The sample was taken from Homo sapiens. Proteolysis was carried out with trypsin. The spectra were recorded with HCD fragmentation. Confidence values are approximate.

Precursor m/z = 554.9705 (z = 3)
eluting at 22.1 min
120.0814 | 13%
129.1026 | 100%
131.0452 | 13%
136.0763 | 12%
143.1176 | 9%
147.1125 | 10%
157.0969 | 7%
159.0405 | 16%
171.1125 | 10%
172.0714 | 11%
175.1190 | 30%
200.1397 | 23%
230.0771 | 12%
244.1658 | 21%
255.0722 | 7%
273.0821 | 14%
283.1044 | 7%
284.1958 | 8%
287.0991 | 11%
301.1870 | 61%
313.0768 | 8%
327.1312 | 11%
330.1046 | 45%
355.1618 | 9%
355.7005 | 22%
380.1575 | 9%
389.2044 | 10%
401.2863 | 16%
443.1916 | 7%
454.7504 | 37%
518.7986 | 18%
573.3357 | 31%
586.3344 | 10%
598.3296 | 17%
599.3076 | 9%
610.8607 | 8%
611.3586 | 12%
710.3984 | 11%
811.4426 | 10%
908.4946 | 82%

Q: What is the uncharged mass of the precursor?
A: Take the m/z, subtract 1.00728, multiply what remains by 3, and you get 1661.890 Da.

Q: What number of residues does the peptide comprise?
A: 15 amino acid residues.

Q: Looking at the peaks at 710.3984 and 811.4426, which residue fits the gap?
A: Subtraction gives 101.0442, which matches the residue mass of threonine (T) (101.0477).

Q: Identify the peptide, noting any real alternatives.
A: [+43.0058]-DNGLLAKPTHGDIIR
Estimated confidence: confident

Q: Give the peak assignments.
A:
175.12 y1
401.29 y3
573.34 y5
710.40 y6
355.70 y6(2+)
811.44 y7
908.49 y8
454.75 y8(2+)
518.80 y9(2+)
610.86 y11(2+)
159.04 b1
273.08 b2
330.10 b3
443.19 b4
255.07 b2-H2O
313.08 b3-NH3
131.05 a1
143.12 internal-GL-CO
171.11 internal-GL
172.07 internal-NG
200.14 internal-AK
284.20 internal-GLL
611.36 y11(2+) iso1

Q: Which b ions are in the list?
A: b1, b2, b3 and b4.